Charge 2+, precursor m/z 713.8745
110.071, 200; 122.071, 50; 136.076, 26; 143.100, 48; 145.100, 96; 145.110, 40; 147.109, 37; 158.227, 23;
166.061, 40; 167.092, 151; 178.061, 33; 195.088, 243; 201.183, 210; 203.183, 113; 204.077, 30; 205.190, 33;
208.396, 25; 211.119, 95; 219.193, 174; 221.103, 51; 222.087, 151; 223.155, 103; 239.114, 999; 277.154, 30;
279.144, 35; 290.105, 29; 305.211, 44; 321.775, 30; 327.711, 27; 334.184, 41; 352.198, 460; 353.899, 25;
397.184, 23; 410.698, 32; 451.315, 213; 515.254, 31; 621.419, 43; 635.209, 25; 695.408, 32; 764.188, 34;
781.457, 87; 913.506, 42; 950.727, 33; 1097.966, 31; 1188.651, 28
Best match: THIYMC[Carbamidomethyl]GLK[iTRAQ8plex]
Conf.: 0.99
Not ruled out: nothing close
Calculated mass: 1425.7415 Da
Precursor error: -5.0 ppm
Share of listed intensity explained: 54%
Cleavages seen: 6 of 8
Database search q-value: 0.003
Explained peaks: 451.315 y1; 621.419 y3; 781.457 y4; 1188.651 y7; 239.114 b2; 352.198 b3; 515.254 b4; 221.103 b2-H2O; 334.184 b3-H2O; 211.119 a2; 277.154 internal IY; 110.071 imm H; 136.076 imm Y; 305.211 cleaved tag

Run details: The sample analysed here came from Prorocentrum donghaiense. Sample details: material: cells; medium: K medium in filtered seawater (30 psu); itraq mix: 19, 22, 25 and 28 °C, two biological replicates each. The proteins were cleaved with trypsin. Fragmentation: HCD; instrument: Q Exactive.